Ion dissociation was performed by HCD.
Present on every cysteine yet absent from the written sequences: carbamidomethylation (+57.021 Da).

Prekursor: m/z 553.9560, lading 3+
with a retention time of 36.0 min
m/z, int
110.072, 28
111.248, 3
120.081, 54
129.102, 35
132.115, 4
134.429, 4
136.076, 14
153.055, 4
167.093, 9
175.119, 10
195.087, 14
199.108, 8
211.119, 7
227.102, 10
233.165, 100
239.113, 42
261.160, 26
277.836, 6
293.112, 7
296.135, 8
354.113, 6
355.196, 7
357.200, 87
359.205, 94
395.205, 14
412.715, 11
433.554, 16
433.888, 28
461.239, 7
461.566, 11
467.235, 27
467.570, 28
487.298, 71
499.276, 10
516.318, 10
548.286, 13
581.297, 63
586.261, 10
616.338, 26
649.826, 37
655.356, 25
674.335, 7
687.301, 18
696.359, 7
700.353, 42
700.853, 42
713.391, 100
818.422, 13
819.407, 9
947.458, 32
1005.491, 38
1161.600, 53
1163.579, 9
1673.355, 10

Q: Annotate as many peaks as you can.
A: {"175.119": "y(1) +R", "359.205": "y(3) +PS", "487.298": "y(4) +K", "616.338": "y(5) +E", "713.391": "y(6) +P", "357.200": "y(6)++", "1005.491": "y(8) +YE", "1161.600": "y(10) +GV", "581.297": "y(10)++", "649.826": "y(11)++ +H", "433.554": "y(11)+++", "700.353": "y(12)++ +T", "467.235": "y(12)+++", "261.160": "b(2) +FI", "655.356": "b(6)", "818.422": "b(7) +Y", "947.458": "b(8) +E", "696.359": "y(6)-NH3", "412.715": "y(7)-H2O++", "233.165": "a(2)", "548.286": "precursor-NH3+++", "167.093": "int. HG-CO", "195.087": "int. HG", "199.108": "int. EP-CO", "211.119": "int. TH-CO", "227.102": "int. EP", "239.113": "int. TH", "293.112": "int. YE", "296.135": "int. THG", "355.196": "int. PEK", "395.205": "int. THGV", "110.072": "immonium H", "120.081": "immonium F", "136.076": "immonium Y", "467.570": "y(12)+++ isotope", "700.853": "y(12)++ isotope"}

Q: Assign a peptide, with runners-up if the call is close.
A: FITHGVYEPEKPSR (prob. 0.99)